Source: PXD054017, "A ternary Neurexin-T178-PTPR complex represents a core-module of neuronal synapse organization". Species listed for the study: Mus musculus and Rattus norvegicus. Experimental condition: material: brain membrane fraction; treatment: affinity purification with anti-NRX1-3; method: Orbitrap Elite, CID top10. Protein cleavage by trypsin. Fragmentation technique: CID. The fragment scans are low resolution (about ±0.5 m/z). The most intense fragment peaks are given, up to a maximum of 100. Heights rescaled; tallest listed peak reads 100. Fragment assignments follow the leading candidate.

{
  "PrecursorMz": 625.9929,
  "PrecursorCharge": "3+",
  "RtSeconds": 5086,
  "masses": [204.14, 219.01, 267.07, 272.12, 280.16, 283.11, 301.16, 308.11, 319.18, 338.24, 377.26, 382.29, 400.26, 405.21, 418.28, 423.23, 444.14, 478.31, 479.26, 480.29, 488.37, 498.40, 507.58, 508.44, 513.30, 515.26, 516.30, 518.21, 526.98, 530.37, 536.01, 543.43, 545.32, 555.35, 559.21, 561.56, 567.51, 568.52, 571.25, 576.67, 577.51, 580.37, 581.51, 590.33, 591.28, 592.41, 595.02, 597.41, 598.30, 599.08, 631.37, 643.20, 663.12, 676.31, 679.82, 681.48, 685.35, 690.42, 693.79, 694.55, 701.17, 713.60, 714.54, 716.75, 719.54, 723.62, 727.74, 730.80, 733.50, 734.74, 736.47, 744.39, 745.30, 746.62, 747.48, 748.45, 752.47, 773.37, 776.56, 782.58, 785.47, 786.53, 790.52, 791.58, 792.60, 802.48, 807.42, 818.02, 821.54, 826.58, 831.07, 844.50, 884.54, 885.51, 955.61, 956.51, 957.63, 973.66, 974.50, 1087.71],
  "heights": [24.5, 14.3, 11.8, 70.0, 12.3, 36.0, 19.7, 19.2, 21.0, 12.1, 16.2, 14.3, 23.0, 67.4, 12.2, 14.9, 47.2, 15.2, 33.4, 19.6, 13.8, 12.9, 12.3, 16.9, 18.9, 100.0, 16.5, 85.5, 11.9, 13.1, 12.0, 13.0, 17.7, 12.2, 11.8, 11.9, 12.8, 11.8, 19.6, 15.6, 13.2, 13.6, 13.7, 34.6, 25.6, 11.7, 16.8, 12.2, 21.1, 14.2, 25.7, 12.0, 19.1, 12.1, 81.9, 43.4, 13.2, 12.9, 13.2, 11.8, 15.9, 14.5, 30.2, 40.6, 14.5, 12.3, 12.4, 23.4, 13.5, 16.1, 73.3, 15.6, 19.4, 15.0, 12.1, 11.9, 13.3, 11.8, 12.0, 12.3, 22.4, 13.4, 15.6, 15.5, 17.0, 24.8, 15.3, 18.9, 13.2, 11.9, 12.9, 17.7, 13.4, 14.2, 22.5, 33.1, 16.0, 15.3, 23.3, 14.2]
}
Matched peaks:
y2: 272.12
b4: 405.21
y4: 444.14
y5: 515.26
y5 isotope: 516.30
b5: 518.21
y10++: 530.37
y11++: 595.02
b6: 631.37
y13++: 679.82
b13++: 681.48
b14++: 716.75
y14++: 736.47
y15++: 818.02
Peptide: (fo)-VGGYILGEFGNLIAGDPR, 90%
Molecular formula: C85H130N22O26
Error: +2.2 ppm
Matched intensity: 33%
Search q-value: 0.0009
Neutral mass: 1874.957 Da